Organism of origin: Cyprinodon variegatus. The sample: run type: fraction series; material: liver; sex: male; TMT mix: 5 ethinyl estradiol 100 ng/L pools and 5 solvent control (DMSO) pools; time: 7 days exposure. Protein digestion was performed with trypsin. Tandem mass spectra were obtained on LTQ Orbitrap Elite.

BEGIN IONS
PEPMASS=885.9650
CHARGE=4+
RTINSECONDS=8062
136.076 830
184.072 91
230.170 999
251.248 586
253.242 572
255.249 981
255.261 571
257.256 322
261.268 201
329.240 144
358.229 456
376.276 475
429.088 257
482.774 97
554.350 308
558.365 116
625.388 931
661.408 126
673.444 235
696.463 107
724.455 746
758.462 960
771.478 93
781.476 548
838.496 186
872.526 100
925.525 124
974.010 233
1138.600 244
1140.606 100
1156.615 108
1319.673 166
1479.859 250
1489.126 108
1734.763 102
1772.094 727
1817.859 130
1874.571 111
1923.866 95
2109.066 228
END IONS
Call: (+229.16)-QPVAVGGSGSSYIYGYMDSNYK(+229.16)PGLDK(+229.16)
Confidence: 0.99
Modifications: a TMT 6/10/11-plex tag on the N-terminus, a TMT 6/10/11-plex tag on K22 and a TMT 6/10/11-plex tag on K27 | Precursor mass error: +2.6 ppm | Backbone bonds with an ion: 15 of 26 | Observed mass: 3539.831 Da
Matched peaks: 376.276 -> y1, 661.408 -> y4, 758.462 -> y5, 558.365 -> y6++, 1479.859 -> y9, 2109.066 -> y14, 358.229 -> b1, 554.350 -> b3, 625.388 -> b4, 724.455 -> b5, 781.476 -> b6, 838.496 -> b7, 925.525 -> b8, 1156.615 -> b11, 1319.673 -> b12, 1138.600 -> b11-H2O, 696.463 -> a5, 136.076 -> immonium Y, 230.170 -> whole tag